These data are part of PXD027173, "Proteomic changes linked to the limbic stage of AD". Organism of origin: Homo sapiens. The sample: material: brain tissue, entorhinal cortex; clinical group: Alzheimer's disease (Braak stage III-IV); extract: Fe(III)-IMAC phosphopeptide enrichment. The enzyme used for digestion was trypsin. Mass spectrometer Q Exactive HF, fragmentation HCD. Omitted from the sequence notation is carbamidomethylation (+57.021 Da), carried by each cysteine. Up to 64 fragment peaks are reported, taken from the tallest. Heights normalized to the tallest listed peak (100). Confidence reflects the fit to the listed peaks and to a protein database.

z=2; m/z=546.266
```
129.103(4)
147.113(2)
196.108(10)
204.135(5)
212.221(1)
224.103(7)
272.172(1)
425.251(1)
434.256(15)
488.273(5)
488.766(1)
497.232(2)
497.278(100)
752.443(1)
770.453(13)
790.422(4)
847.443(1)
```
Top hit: GS(ph)PPLRAEGK
Match confidence: 90%
Other contenders: n/a
PTMs: phosphorylation on S2
Elemental formula: C43H75N14O17P
Theoretical neutral mass: 1090.5172 Da
Explained intensity: 89%
Source protein: Ganglioside-induced differentiation-associated protein 1 (GDAP1, Q8TB36)
Location: 10-19
Organism: Homo sapiens
Observed mass: 1090.517 Da
Annotation:
497.278: precursor-H3PO4^2
434.256: y8^2
770.453: y7
224.103: b3-H3PO4
204.135: y2
129.103: y1-H2O
790.422: b8-H3PO4
147.113: y1
425.251: y8-H2O^2
847.443: b9-H3PO4
752.443: y7-H2O